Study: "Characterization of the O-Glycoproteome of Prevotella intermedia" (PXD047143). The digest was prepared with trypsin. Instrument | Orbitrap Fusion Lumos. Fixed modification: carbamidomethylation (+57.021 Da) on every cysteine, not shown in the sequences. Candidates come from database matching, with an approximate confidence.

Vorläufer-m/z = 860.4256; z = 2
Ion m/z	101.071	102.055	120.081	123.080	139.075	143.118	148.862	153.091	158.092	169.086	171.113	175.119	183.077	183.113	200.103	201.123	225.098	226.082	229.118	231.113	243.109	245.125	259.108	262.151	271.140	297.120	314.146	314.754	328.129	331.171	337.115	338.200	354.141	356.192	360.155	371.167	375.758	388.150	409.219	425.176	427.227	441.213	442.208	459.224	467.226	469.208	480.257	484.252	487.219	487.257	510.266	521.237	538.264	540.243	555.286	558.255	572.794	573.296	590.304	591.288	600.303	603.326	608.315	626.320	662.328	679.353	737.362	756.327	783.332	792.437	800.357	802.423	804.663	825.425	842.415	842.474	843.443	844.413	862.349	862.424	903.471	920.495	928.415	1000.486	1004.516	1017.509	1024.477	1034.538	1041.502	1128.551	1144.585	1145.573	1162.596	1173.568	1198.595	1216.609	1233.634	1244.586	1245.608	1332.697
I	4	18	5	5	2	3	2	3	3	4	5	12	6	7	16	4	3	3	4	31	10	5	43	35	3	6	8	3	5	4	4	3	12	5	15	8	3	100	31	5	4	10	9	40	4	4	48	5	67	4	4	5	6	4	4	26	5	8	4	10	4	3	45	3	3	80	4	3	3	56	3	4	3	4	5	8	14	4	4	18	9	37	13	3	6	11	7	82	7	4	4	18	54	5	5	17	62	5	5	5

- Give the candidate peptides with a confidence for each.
  * [Gln->pyro-Glu]-QFEVAQNQLAQAFSR	almost certain

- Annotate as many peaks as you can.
  175.119 [y1+] | 262.151 [y2+] | 409.219 [y3+] | 480.257 [y4+] | 608.315 [y5+] | 679.353 [y6+] | 792.437 [y7+] | 920.495 [y8+] | 1034.538 [y9+] | 1162.596 [y10+] | 1233.634 [y11+] | 1332.697 [y12+] | 259.108 [b2+] | 388.150 [b3+] | 487.219 [b4+] | 558.255 [b5+] | 800.357 [b7+] | 928.415 [b8+] | 1041.502 [b9+] | 158.092 [y1-NH3+] | 245.125 [y2-NH3+] | 590.304 [y5-H2O+] | 591.288 [y5-NH3+] | 662.328 [y6-NH3+] | 903.471 [y8-NH3+] | 1017.509 [y9-NH3+] | 1144.585 [y10-H2O+] | 1145.573 [y10-NH3+] | 572.794 [y10-H2O++] | 1216.609 [y11-NH3+] | 469.208 [b4-H2O+] | 540.243 [b5-H2O+] | 783.332 [b7-NH3+] | 1024.477 [b9-NH3+] | 231.113 [a2+] | 360.155 [a3+] | 459.224 [a4+] | 143.118 [internal VA-CO] | 171.113 [internal VA] | 200.103 [internal AQ] | 201.123 [internal EV-CO] | 229.118 [internal EV] | 243.109 [internal QN] | 271.140 [internal AQA] | 314.146 [internal AQN] | 356.192 [internal NQL] | 371.167 [internal QNQ] | 427.227 [internal NQLA] | 484.252 [internal QNQL] | 101.071 [immonium Q] | 102.055 [immonium E] | 120.081 [immonium F] | 573.296 [y10-H2O++ isotope]

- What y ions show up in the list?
  y1, y2, y3, y4, y5, y6, y7, y8, y9, y10, y11 and y12.